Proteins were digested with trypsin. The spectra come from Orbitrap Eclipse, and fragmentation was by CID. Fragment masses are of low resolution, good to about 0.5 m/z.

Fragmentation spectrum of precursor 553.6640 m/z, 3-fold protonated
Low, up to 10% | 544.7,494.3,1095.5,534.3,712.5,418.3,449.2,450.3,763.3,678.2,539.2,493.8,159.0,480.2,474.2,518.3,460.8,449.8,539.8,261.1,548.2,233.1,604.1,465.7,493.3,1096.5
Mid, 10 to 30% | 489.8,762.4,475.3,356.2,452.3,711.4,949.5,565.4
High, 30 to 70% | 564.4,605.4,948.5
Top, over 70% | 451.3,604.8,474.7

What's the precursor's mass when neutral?
Evaluating 3 × (m/z − 1.00728) gives 1657.970 Da.

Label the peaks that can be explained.
y1 = 451.3, b8^2 = 604.8, b6^2 = 474.7, y2 = 564.4, b6 = 948.5, b5 = 762.4, y3^2 = 356.2, y1 iso1 = 452.3, y3 = 711.4, b6 iso1 = 949.5, y2 iso1 = 565.4, b7 = 1095.5, y3 iso1 = 712.5, b1 = 418.3, y4^2 = 449.2, b5 iso1 = 763.3, imm(W) = 159.0, b6-H2O^2 = 465.7, b7 iso1 = 1096.5

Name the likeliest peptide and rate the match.
(+304.21)-IASDAWFIK(+304.21)
Confidence: secure

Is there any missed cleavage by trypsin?
Missed cleavages: none.